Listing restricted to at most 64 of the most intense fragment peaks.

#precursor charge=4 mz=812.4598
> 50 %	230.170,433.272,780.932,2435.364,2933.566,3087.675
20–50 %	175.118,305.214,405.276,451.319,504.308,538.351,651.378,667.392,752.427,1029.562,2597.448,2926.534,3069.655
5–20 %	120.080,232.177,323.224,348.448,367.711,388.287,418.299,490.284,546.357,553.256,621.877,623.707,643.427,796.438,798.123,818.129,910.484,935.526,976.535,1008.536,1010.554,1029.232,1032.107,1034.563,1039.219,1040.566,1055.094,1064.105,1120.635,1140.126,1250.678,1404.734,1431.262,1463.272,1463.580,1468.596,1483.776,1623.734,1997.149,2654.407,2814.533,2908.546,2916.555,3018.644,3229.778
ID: [TMTpro]-QAFTQQIEELK[TMTpro]RQLEEESK[TMTpro] (0.99)
Modifications: a TMTpro tag on the N-terminus, a TMTpro tag on K11 and a TMTpro tag on K19
Calculated monoisotopic mass: 3245.8077 Da
Precursor error: +0.7 ppm
Protein: Myosin-4 (Myh4, Q5SX39)
Position in protein: 1310-1328
Neutral mass: 3245.810 Da
Order not shown by the fragments: I7-E8, E9-E15
Peak identities:
120.080	immonium F
305.214	intact tag
405.276	a1
433.272	b1
451.319	y1
504.308	b2
538.351	y2
651.378	b3
667.392	y3
752.427	b4
796.438	y4
1008.536	b6
1032.107	b12-18^2
1055.094	y12-17^2
1250.678	b8
1997.149	y11
2814.533	y18

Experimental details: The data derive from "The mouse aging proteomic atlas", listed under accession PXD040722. Sampled organism(s): Mus musculus. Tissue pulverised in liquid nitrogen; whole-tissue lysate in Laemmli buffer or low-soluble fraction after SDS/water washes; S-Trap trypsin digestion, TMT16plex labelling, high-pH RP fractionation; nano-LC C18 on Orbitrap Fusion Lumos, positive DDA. Sample details: strain: C57BL/6J; genotype: wild type; mixed in run: ages 6, 15, 24 and 30 months. For digestion, trypsin was used. Mass spectrometer: Orbitrap Fusion Lumos.